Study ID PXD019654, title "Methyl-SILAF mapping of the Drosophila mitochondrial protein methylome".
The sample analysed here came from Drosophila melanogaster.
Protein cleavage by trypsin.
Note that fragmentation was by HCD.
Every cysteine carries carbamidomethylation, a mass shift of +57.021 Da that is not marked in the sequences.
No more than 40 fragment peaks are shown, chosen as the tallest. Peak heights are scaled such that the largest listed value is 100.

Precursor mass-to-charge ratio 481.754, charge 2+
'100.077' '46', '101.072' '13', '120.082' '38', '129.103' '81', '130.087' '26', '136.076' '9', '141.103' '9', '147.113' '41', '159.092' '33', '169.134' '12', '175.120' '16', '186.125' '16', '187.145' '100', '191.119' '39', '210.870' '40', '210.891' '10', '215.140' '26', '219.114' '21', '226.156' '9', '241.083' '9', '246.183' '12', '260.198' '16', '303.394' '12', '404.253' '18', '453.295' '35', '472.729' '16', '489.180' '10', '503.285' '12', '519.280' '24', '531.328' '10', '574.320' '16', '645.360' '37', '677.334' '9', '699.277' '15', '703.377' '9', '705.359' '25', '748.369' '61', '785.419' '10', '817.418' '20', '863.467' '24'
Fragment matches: 147.113 (y1 +K), 260.198 (y2 +L), 677.334 (y6), 748.369 (y7 +A), 215.140 (b2 +TL), 129.103 (y1-H2O), 130.087 (y1-NH3), 187.145 (a2)
Rank 1: TLACADALK - confident, 99%
Modified residues: only the fixed ones | Share of listed intensity explained: 37% | Cleavages seen: 4 of 8 | Protein: HL08109p (Acaa, Q9VL70) | Taxon: Drosophila melanogaster | Residues whose order the peaks leave open: T1-L2, C4-A7